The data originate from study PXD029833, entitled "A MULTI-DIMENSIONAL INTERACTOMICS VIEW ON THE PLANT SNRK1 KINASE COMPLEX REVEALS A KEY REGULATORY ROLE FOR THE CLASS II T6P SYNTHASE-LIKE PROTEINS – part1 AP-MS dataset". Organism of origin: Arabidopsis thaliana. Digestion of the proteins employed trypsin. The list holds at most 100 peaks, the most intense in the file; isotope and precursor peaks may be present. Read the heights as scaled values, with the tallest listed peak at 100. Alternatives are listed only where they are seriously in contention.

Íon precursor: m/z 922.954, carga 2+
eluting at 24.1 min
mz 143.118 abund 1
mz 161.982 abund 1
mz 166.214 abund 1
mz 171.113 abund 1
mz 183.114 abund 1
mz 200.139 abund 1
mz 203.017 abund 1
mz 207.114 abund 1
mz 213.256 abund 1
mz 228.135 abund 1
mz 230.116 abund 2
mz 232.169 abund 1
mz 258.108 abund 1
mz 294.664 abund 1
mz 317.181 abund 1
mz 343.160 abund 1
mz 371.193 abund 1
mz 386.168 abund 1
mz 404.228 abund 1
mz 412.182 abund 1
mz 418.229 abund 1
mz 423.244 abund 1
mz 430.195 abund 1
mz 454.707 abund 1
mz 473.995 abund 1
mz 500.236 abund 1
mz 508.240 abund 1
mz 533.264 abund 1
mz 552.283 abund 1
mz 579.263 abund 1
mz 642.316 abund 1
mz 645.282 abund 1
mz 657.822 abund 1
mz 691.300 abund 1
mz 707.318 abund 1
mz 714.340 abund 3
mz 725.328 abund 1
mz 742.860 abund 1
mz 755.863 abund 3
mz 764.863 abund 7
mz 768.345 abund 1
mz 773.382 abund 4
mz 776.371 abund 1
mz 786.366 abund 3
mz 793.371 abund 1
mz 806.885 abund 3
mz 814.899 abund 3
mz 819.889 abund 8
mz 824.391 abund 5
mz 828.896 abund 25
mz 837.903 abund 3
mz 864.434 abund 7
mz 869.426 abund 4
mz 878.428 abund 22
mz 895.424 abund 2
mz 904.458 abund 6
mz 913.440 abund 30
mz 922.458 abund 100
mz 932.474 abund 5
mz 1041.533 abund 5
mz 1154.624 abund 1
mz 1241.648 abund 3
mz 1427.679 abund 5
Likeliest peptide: GLGDSSSSLKPSSSHTQVA
Certainty: 99%
PTMs: none; Molecular formula: C75H125N23O31; Calculated monoisotopic mass: 1843.8912 Da; Intensity explained: 49%; Cleavages seen: 13 of 18; Protein match: Probable alpha,alpha-trehalose-phosphate synthase [UDP-forming] 8 (TPS8, Q0WUI9); Organism: Arabidopsis thaliana; Neutral mass: 1843.893 Da; Residues whose order the peaks leave open: G1-L2, P11-S13, S14-H15
Ions assigned:
a2 143.12
b2 171.11
a3 200.14
b3 228.14
internal TQ 230.12
y3 317.18
b4 343.16
b5-H2O 412.18
y4 418.23
b5 430.20
y6 642.32
b8 691.30
b15²⁺ 714.34
y15-H2O²⁺ 742.86
b16-H2O²⁺ 755.86
b16²⁺ 764.86
b9-H2O 786.37
b17-H2O²⁺ 819.89
b17²⁺ 828.90
y17²⁺ 837.90
b18-H2O²⁺ 869.43
b18²⁺ 878.43
y9-H2O 895.42
y9 913.44
b10 932.47
y10 1041.53
y11 1154.62
y12 1241.65
b15 1427.68